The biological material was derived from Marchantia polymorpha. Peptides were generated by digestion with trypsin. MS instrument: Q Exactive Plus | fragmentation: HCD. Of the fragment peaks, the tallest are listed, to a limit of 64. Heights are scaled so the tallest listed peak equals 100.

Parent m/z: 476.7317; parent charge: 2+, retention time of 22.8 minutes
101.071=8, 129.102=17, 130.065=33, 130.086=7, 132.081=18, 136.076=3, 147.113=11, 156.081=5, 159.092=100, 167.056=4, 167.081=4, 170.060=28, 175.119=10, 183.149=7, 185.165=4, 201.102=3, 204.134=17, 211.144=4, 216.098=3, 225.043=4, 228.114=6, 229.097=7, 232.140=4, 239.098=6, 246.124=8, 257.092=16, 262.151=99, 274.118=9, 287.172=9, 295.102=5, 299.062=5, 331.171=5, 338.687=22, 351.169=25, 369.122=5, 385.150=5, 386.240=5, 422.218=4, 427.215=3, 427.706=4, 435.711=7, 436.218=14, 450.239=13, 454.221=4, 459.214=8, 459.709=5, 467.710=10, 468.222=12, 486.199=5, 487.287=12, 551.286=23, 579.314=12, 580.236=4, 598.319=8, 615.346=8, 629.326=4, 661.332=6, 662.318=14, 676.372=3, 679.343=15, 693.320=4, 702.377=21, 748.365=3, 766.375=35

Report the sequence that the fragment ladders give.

The neutral mass calculated from the precursor m/z 476.7317 and charge 2+ is 951.449 Da.

The y ions, taken from the C-terminus, build up from water plus a proton (19.018):
y1 147.113: +128.095 = K
y2 204.134: +57.021 = G
y3 351.169: +147.035 = M(+15.99)
y4 450.239: +99.070 = V
y5 551.286: +101.047 = T
y6 679.343: +128.057 = Q
y7 766.375: +87.032 = S
Between the last y ion and the whole peptide (MH+): 186.08 = W

The peptide that matches is WSQTVM[Oxidation]GK, with a calculated mass of 951.448 Da.

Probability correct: 99%
Identified fragments: y1 +K 147.113, y2 +G 204.134, y3 +M[Oxidation] 351.169, y4 +V 450.239, y5 +T 551.286, y6 +Q 679.343, y7 +S 766.375, b2 +WS 274.118, y1-H2O 129.102, y1-NH3 130.086, y3-CH4SO 287.172, y4-CH4SO 386.240, y5-CH4SO 487.287, y6-CH4SO 615.346, y6-H2O 661.332, y6-NH3 662.318, y6-H2O^2 331.171, y7-CH4SO 702.377, y7-H2O 748.365, b3-NH3 385.150, b4-NH3 486.199, a2 246.124, parent-NH3^2 468.222, imm Q 101.071, imm W 159.092